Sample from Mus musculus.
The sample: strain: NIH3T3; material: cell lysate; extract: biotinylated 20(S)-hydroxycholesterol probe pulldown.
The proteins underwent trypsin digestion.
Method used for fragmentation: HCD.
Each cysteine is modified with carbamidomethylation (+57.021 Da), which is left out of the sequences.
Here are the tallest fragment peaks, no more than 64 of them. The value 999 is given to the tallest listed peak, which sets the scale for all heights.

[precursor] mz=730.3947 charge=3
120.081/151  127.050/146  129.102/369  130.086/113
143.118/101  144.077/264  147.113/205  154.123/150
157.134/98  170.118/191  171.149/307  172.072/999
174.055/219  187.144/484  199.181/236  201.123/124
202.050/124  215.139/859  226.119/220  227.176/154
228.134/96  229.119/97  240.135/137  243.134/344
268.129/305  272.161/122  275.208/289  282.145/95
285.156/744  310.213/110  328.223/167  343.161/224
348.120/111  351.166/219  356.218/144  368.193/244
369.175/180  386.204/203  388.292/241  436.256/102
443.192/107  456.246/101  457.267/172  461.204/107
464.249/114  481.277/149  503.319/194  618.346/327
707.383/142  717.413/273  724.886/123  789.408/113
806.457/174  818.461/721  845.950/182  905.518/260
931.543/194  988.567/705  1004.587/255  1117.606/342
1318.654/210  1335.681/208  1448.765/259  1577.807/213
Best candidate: NGLTLIELW(diox)EGLTVDDIKK
ID confidence: 0.90
Mass error: -0.2 ppm
Bond coverage: 17 of 18
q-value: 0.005
Protein: Succinyl-CoA:3-ketoacid coenzyme A transferase 1, mitochondrial (Oxct1, Q9D0K2)
Residues: 482-500
Neutral mass: 2188.162 Da
Residues the ladder does not order: N1-G2
Ion assignments:
y(1)-18	129.102
y(1)-17	130.086
a(2)	144.077
y(1)	147.113
b(2)	172.072
LT-28 internal	187.144
LI-28 internal	199.181
TV internal	201.123
LT internal	215.139
LI internal	227.176
DI internal	229.119
IE internal	243.134
b(3)-17	268.129
GLT internal	272.161
y(2)	275.208
b(3)	285.156
LTL-18 internal	310.213
LTL internal	328.223
W(diox)E internal	348.120
LIE internal	356.218
b(4)-18	368.193
b(4)-17	369.175
b(4)	386.204
y(3)	388.292
ELW(diox)-18 internal	443.192
y(8)-18^2	457.267
ELW(diox) internal	461.204
b(5)-18	481.277
y(4)	503.319
y(5)	618.346
y(6)	717.413
y(12)^2	724.886
y(13)^2	789.408
y(7)	818.461
y(14)^2	845.950
y(8)	931.543
y(9)	988.567
y(10)	1117.606
y(11)-17	1318.654
y(11)	1335.681
y(12)	1448.765
y(13)	1577.807